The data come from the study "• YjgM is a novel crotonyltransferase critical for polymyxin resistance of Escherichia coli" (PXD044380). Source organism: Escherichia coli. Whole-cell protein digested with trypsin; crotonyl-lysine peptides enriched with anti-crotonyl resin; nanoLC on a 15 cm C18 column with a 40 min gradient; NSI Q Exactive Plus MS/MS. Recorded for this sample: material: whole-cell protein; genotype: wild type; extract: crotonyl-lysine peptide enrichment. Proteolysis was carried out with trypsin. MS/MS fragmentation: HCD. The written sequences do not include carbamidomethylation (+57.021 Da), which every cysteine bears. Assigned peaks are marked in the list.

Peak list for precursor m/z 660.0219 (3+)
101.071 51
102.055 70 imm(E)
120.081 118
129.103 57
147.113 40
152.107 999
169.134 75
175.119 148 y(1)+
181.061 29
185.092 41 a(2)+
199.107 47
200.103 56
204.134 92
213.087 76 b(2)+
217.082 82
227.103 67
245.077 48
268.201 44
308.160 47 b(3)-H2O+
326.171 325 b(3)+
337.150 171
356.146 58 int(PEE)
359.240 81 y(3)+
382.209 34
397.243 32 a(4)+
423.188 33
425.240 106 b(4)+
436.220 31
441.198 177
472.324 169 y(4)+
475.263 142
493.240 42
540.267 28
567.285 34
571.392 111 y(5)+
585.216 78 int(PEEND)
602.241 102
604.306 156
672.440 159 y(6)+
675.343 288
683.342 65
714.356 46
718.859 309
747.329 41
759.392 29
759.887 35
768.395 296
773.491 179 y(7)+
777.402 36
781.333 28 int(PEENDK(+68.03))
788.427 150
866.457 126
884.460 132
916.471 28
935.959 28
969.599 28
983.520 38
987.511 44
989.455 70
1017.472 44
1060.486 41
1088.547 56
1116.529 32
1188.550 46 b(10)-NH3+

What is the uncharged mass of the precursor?
Take the m/z, subtract 1.00728, multiply what remains by 3, and you get 1977.044 Da.

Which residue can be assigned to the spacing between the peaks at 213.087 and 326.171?
The gap is 113.084, which matches leucine or isoleucine (L/I), residue mass 113.084.

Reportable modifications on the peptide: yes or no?
Yes. Modification entry: crotonylation on K10.

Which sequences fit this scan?
DPLVPEENDK(+68.03)TTVIALR 99%

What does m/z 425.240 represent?
The ion b(4)+ accounts for m/z 425.240: the first 4 residues (DPLV), charge 1+.

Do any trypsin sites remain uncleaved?
None were missed.

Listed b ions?
b2, b3 and b4.

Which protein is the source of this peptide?
DNA-directed RNA polymerase subunit omega (rpoZ, P0A802), residues 36 to 52.